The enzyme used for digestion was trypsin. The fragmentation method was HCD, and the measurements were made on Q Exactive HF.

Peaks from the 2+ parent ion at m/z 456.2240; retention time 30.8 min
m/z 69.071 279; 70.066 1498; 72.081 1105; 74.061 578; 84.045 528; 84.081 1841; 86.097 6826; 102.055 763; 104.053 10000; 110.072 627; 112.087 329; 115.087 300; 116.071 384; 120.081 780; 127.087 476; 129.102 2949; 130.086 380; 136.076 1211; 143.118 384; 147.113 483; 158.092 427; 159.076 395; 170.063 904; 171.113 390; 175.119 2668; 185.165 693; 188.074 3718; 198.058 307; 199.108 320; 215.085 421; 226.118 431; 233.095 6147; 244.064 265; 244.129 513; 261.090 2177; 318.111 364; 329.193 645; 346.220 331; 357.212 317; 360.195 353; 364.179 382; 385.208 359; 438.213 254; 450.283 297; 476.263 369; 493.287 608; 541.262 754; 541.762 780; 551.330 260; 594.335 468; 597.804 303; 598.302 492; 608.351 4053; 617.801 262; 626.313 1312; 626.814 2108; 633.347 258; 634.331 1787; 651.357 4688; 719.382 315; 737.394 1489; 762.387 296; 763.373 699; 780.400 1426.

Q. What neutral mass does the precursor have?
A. By the relation M = (m/z − 1.00728) × 2, M is 910.433 Da.

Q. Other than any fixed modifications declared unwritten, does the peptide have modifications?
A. Yes, list carbamylation on K6.

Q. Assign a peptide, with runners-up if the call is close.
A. MEGTFK[Carbamyl]R
Certainty: 0.90

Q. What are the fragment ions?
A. y1 +R 175.12; y2 +K[Carbamyl] 346.22; y3 +F 493.29; y4 +T 594.34; y5 +G 651.36; y6 +E 780.40; b2 +ME 261.09; b3 +G 318.11; y1-NH3 158.09; y2-NH3 329.19; y3-NH3 476.26; y5-H2O 633.35; y5-NH3 634.33; y6-H2O 762.39; y6-NH3 763.37; a2 233.10; int. GT 159.08; immonium T 74.06; immonium E-H2O 84.05; immonium E 102.06; immonium M 104.05; immonium R-NH3 112.09; immonium F 120.08